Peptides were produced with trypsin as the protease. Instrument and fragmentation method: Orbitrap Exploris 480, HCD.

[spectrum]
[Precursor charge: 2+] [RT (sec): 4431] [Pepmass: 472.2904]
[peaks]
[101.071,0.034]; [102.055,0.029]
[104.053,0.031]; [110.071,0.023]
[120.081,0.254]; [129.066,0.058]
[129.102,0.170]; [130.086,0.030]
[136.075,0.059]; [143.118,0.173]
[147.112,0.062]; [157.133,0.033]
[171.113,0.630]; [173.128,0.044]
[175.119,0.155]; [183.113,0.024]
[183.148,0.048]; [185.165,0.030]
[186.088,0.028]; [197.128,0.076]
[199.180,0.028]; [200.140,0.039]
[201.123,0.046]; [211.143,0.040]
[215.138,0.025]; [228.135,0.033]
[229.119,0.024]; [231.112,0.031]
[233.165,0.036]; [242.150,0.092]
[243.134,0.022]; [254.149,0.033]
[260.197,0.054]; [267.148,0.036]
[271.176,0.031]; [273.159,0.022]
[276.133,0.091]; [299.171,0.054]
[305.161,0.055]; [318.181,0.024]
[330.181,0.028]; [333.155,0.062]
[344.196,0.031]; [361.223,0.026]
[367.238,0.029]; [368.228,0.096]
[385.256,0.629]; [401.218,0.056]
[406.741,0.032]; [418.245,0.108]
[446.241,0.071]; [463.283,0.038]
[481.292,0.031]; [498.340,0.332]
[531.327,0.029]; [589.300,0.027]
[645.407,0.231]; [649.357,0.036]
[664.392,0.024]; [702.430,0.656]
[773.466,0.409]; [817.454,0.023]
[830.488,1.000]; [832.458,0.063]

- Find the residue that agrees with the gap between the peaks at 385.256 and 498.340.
  The two peaks differ by 113.084; this matches leucine or isoleucine (L/I), residue mass 113.084.

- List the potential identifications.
  LGAGFIPIR
Conf.: 99%

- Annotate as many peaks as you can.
  101.07 -> int(GA-CO), 120.08 -> imm. F, 129.07 -> int(GA), 143.12 -> a2, 171.11 -> b2, 175.12 -> y1, 183.15 -> int(IP-CO), 186.09 -> int(GAG), 211.14 -> int(IP), 242.15 -> b3, 271.18 -> y2-NH3, 276.13 -> int(AGF), 299.17 -> b4, 318.18 -> int(GFI), 333.16 -> int(GAGF), 368.23 -> y3-NH3, 385.26 -> y3, 418.25 -> a5, 446.24 -> b5, 463.28 -> p-H2O^2, 498.34 -> y4, 645.41 -> y5, 702.43 -> y6, 773.47 -> y7, 830.49 -> y8

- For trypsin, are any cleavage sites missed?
  Count: 0.